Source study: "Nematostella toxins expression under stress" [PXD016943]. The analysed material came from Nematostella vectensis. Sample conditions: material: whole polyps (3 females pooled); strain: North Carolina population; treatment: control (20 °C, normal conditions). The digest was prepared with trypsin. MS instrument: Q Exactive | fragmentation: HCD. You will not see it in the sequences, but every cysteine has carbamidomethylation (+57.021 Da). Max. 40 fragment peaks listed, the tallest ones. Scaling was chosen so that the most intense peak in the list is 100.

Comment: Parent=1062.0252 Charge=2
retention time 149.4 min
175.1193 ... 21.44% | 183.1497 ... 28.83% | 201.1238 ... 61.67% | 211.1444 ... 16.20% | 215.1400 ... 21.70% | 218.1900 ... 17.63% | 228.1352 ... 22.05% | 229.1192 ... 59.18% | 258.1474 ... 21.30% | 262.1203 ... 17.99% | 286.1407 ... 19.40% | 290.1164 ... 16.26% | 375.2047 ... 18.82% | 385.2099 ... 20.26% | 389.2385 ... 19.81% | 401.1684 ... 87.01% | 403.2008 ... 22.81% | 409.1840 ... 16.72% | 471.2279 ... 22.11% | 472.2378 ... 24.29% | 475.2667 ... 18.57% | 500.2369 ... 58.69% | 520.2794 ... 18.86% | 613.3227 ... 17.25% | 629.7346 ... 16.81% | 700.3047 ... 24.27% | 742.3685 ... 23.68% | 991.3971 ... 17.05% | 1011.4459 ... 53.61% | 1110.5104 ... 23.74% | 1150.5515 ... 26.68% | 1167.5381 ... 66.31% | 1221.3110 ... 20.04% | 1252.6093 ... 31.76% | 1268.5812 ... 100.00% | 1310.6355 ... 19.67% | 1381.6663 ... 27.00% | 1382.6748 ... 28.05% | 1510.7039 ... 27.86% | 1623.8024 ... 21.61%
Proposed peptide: DLGDVLEITGVNDDFMLEK
Confidence: secure
Mods: none
Chemical formula: C92H147N21O34S
Mass error: +10.3 ppm
Intensity explained: 67%
Backbone bonds with an ion: 12 of 18
Source protein: Probable RNA polymerase II nuclear localization protein SLC7A6OS (NEMVEDRAFT_v1g241939, A7S089)
Protein positions: 236-254
Peak assignments: y3 = 389.2385; y4 = 520.2794; y8 = 1011.4459; y9 = 1110.5104; y10 = 1167.5381; y11 = 1268.5812; y12 = 1381.6663; y13 = 1510.7039; y14 = 1623.8024; b2 = 229.1192; b3 = 286.1407; b4 = 401.1684; b5 = 500.2369; b6 = 613.3227; b7 = 742.3685; a2 = 201.1238; a3 = 258.1474; a5 = 472.2378; internal IT = 215.1400; internal LGDV = 385.2099; y12 13C = 1382.6748